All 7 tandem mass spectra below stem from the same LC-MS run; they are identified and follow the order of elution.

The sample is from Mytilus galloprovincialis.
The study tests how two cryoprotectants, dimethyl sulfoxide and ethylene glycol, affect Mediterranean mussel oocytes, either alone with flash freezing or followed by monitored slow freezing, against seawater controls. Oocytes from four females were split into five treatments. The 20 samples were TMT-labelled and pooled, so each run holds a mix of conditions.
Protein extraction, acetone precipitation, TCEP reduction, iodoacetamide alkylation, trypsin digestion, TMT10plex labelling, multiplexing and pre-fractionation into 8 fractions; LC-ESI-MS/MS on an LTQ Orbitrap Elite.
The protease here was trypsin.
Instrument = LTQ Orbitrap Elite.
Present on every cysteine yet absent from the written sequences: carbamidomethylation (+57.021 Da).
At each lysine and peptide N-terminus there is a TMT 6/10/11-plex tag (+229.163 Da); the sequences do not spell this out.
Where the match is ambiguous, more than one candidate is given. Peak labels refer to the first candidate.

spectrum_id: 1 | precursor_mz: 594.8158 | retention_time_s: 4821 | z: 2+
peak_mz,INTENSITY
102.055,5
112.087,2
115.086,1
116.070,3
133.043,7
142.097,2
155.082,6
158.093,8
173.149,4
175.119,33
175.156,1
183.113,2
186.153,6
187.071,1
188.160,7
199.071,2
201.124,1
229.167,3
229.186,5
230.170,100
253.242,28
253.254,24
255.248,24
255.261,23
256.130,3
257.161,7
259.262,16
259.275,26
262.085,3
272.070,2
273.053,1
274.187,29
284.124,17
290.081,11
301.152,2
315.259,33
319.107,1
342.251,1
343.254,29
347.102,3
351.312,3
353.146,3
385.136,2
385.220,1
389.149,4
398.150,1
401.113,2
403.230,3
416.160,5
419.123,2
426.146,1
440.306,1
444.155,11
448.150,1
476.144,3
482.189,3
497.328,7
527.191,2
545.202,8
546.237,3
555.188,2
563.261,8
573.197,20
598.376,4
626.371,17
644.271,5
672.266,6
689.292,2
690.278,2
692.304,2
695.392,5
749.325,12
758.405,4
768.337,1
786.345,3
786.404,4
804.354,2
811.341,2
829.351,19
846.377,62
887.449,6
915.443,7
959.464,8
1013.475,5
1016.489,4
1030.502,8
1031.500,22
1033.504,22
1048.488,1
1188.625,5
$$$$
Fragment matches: y1 (175.119), y2 (274.187), y3 (403.230), y4 (563.261), y5 (692.304), y6 (749.325), y7 (846.377), b1 (343.254), b2 (440.306), b3 (497.328), b4 (626.371), b5 (786.404), b6 (915.443), y1-NH3 (158.093), y2-NH3 (257.161), y3-H2O (385.220), y4-NH3 (546.237), y7-NH3 (829.351), a1 (315.259), a4 (598.376), a5 (758.405), a6 (887.449), precursor (1188.625), int. PGE (284.124), int. GEC (347.102), int. CEV (389.149), int. ECE-H2O (401.113), int. ECE (419.123), int. PGEC (444.155), int. GECE (476.144), int. PGECE (573.197), int. PGECEV (672.266), imm(E) (102.055), imm(R-NH3) (112.087), imm(C(cam)) (133.043), tag ion (230.170)
Candidate peptides: {"LPGECEVR": "99%"}
Theoretical neutral mass: 1187.6171 Da | Cleavages seen: 7 of 7 | Source protein: Vitellogenin (MGAL_10B083961, A0A8B6F3S5) | Precursor neutral mass: 1187.617 Da

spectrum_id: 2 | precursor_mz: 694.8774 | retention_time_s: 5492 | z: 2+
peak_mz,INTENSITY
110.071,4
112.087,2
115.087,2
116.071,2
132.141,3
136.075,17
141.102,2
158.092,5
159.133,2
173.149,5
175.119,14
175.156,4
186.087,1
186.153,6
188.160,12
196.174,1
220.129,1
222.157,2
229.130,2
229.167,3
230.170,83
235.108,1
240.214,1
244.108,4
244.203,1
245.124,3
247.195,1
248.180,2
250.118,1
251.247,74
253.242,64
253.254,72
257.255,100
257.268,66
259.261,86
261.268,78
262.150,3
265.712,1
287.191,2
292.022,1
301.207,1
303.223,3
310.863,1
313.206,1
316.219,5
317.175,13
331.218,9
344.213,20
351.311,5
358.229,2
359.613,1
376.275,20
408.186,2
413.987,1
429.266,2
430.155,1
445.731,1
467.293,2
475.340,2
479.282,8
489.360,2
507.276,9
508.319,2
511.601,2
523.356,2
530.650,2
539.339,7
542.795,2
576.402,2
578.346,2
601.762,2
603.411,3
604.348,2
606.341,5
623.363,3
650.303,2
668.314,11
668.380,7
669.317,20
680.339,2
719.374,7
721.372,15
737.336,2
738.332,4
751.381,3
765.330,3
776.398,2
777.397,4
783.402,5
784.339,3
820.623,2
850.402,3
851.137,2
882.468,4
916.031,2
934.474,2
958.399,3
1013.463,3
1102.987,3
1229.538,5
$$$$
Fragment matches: y1 (376.275), y2 (539.339), y3 (668.380), y4 (783.402), y5 (882.468), b1 (344.213), b2 (507.276), b3 (606.341), b4 (721.372), b5 (850.402), b6 (1013.463), a1 (316.219), a2 (479.282), a3 (578.346), imm(Y) (136.075), tag ion (230.170)
Candidate peptides: {"NYVDEYK": "90%"}
Theoretical neutral mass: 1387.7389 Da | Cleavages seen: 6 of 6 | Source protein: Uncharacterized protein (MGAL_10B071520, A0A8B6BPN7) | Precursor neutral mass: 1387.740 Da

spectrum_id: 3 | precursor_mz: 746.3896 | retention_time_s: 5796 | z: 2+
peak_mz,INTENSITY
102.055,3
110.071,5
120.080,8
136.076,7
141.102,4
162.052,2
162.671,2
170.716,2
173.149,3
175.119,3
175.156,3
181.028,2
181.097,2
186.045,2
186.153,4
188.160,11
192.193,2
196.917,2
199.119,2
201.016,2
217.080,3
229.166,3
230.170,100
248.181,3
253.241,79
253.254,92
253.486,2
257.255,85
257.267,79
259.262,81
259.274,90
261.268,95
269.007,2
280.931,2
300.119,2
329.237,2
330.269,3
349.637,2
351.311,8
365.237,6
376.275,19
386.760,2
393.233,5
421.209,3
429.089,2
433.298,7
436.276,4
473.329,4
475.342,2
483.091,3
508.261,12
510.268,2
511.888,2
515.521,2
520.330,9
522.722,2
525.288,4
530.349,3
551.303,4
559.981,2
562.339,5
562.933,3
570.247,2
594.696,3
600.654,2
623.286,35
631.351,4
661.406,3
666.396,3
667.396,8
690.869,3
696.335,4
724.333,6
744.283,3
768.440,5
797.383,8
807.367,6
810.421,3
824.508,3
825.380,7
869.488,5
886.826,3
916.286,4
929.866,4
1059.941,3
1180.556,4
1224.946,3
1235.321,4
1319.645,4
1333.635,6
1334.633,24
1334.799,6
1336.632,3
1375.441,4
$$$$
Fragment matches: y1 (376.275), y2 (433.298), y3 (520.330), y4 (667.396), y5 (768.440), y6 (869.488), b1 (393.233), b2 (508.261), b3 (623.286), b4 (724.333), b5 (825.380), b5-H2O (807.367), a1 (365.237), a4 (696.335), a5 (797.383), imm(F) (120.080), imm(Y) (136.076), tag ion (230.170)
Candidate peptides: {"YDDTTFSGK": "90%"}
Theoretical neutral mass: 1490.7659 Da | Cleavages seen: 8 of 8 | Source protein: AB hydrolase-1 domain-containing protein (MGAL_10B043767, A0A8B6DEH4) | Precursor neutral mass: 1490.765 Da

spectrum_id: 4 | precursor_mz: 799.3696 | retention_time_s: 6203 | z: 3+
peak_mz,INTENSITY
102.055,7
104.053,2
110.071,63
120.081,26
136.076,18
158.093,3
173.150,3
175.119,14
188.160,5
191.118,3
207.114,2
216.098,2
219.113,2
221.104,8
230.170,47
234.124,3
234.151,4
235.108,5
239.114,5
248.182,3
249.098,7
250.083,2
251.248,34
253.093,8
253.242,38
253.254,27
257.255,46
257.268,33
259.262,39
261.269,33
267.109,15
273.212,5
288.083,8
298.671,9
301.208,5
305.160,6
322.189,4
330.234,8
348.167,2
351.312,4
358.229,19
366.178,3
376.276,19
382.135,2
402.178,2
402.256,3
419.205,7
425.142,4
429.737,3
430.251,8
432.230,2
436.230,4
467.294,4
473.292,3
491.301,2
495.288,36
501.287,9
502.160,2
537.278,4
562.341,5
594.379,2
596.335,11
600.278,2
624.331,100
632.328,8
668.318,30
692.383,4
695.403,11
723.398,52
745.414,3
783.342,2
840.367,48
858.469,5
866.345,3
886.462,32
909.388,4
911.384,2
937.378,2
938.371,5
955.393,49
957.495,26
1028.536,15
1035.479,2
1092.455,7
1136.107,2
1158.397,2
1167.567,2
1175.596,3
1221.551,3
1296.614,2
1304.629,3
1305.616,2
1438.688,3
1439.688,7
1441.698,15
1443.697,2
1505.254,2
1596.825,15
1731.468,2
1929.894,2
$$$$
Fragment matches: y1 (175.119), y2 (322.189), y3 (436.230), y4 (537.278), y5 (668.318), y6 (783.342), y7 (840.367), b1 (358.229), b2 (495.288), b3 (624.331), b4 (723.398), b5 (886.462), b6 (957.495), b7 (1028.536), b8 (1175.596), b10 (1441.698), y1-NH3 (158.093), y2-NH3 (305.160), y3-NH3 (419.205), y8-NH3 (937.378), a1 (330.234), a2 (467.294), a3 (596.335), a4 (695.403), a5 (858.469), int. AF-CO (191.118), int. YA-CO (207.114), int. TN (216.098), int. AF (219.113), int. YA (235.108), int. HE-CO (239.114), int. HE-H2O (249.098), int. HE (267.109), int. HEV-H2O (348.167), int. HEV (366.178), imm(E) (102.055), imm(M) (104.053), imm(H) (110.071), imm(F) (120.081), imm(Y) (136.076), tag ion (230.170)
Candidate peptides: {"QHEVYAAFEHNGDMTNFR as its M+1 isotope": "90%"}
Theoretical neutral mass: 2394.1014 Da | Cleavages seen: 16 of 17 | Precursor neutral mass: 2395.087 Da (M+1 peak)

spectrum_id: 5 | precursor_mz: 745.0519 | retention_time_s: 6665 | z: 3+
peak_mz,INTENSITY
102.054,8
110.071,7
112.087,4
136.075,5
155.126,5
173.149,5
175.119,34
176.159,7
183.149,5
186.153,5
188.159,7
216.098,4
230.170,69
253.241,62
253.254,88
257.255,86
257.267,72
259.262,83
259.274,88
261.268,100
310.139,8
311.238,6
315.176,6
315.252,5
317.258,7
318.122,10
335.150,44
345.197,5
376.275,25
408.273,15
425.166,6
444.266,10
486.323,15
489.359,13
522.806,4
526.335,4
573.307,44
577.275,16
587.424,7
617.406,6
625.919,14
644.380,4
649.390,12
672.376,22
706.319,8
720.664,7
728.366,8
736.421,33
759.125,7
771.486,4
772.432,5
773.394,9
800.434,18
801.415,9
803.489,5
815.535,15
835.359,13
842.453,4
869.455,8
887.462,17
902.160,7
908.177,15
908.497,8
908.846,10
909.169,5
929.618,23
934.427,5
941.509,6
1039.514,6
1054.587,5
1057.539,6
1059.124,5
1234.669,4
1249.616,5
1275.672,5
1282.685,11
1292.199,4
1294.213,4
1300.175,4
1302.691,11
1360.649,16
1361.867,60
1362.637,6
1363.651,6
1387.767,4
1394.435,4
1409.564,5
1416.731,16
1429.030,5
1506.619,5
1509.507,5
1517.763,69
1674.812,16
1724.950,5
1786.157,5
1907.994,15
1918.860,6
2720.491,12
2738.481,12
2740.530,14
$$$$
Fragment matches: y1 (376.275), y2 (489.359), y3 (649.390), y4 (736.421), y9 (1249.616), b1 (345.197), b2 (444.266), b3 (573.307), b4 (672.376), b5 (800.434), b6 (887.462), b6-H2O (869.455), a4 (644.380), imm(E) (102.054), tag ion (230.170)
Candidate peptides: {"DVEVQSPPDDSVSCIK": "90%"}
Theoretical neutral mass: 2232.1350 Da | Cleavages seen: 11 of 15 | Precursor neutral mass: 2232.134 Da

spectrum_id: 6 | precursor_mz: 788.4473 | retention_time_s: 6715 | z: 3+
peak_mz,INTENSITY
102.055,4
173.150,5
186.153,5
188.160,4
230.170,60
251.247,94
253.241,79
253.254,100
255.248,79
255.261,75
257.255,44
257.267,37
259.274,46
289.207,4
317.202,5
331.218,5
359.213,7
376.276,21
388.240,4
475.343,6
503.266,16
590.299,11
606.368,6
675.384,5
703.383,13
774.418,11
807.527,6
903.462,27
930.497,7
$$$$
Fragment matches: y1 (376.276), y2 (475.343), b1 (317.202), b2 (388.240), b3 (503.266), b4 (590.299), b5 (703.383), b6 (774.418), b7 (903.462), a1 (289.207), a5 (675.384), imm(E) (102.055), tag ion (230.170)
Candidate peptides: {"SADSLAEIEEQEKVK": "90%"}
Theoretical neutral mass: 2362.3200 Da | Cleavages seen: 9 of 14 | Source protein: ZP domain-containing protein (MGAL_10B089244, A0A8B6GJD2) | Precursor neutral mass: 2362.320 Da

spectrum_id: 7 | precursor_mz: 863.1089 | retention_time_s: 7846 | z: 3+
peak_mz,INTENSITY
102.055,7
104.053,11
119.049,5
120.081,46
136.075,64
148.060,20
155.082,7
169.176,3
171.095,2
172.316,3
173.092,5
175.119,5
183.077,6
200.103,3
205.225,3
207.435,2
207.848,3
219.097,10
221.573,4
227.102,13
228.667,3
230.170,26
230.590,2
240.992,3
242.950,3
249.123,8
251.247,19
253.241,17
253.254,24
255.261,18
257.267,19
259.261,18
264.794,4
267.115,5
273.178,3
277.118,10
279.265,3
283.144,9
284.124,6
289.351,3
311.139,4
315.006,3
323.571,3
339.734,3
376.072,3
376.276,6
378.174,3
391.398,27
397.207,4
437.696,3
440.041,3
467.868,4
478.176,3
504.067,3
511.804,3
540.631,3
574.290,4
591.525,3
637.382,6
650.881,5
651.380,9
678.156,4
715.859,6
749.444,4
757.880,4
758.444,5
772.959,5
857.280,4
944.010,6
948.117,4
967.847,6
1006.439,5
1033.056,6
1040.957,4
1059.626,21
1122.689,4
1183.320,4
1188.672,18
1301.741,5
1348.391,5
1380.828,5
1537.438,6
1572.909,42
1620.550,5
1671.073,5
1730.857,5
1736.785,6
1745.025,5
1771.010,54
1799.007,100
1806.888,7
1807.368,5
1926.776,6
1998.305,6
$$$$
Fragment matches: y1 (148.060), y2 (219.097), b6 (1059.626), b7 (1188.672), b8 (1301.741), b8++ (651.380), b10++ (758.444), b11 (1572.909), b13 (1799.007), b10-H2O++ (749.444), a13 (1771.010), int. GPE (284.124), imm(E) (102.055), imm(M) (104.053), imm(F) (120.081), imm(Y) (136.075), tag ion (230.170)
Candidate peptides: {"GSRKGDEIITGPEMYFEAE": "90%"}
Theoretical neutral mass: 2586.3041 Da | Cleavages seen: 8 of 18 | Source protein: Hemicentin (MGAL_10B047027, A0A8B6FU41) | Precursor neutral mass: 2586.305 Da